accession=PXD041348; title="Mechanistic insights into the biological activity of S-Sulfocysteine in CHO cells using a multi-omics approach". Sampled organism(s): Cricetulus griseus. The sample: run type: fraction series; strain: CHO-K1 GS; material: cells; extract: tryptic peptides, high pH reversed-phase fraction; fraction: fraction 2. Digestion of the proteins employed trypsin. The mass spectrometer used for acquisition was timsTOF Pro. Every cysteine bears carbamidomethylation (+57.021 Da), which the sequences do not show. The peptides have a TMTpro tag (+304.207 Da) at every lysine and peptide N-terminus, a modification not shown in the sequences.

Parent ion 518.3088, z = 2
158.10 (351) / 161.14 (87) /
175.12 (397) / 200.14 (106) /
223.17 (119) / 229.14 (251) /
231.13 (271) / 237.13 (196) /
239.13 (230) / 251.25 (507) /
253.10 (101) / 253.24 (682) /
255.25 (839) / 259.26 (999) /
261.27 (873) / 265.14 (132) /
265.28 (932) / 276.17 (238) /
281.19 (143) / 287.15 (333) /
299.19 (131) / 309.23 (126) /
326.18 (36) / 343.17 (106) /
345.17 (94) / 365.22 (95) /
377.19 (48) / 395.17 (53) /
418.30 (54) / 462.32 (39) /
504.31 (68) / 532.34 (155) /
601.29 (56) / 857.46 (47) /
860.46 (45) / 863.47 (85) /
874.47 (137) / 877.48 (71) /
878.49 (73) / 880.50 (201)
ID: no peptide assigned